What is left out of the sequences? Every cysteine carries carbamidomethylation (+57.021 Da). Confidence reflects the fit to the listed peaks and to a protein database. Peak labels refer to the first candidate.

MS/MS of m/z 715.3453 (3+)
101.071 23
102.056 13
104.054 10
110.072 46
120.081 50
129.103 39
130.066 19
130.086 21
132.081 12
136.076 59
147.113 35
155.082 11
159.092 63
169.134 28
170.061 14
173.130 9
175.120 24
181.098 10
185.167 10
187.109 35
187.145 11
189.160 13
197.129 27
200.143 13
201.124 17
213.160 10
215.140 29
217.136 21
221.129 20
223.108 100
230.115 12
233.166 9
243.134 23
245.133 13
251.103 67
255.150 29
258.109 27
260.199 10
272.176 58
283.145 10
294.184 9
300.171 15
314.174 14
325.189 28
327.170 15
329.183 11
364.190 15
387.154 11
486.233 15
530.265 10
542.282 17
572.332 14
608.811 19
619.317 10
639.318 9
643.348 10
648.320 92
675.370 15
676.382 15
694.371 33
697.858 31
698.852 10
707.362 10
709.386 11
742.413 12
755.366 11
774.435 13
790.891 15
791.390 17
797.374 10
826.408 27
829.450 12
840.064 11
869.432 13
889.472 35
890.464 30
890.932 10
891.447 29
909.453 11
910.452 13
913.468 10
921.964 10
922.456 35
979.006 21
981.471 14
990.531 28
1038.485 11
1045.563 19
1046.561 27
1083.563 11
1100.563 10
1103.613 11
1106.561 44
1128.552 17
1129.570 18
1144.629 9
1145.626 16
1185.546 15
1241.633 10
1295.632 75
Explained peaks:
175.120  y1
572.332  y4
709.386  y5
869.432  y6
1083.563  y8
542.282  y8²⁺
1295.632  y10
648.320  y10²⁺
697.858  y11²⁺
755.366  y12²⁺
790.891  y13²⁺
826.408  y14²⁺
890.932  y15²⁺
251.103  b2
364.190  b3
639.318  y10-H2O²⁺
223.108  a2
258.109  int. AAD
314.174  int. LEA
387.154  int. EAAD
102.056  Imm-E
110.072  Imm-H
120.081  Imm-F
136.076  Imm-Y
791.390  y13²⁺ iso1
Candidates:
1. SYLEAADVPDTLCHHLFR (99%)
Formula: C95H142N26O29S
Calculated monoisotopic mass: 2143.0157 Da
Share of listed intensity explained: 36%
Backbone bonds with an ion: 12 of 17
Neutral mass: 2143.014 Da

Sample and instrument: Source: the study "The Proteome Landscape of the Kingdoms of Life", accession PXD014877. Recorded for this sample: organism: Gallus gallus; fraction: high-pH fraction 7. Cleaved with trypsin. Tandem mass spectra were obtained on Q Exactive by means of HCD fragmentation.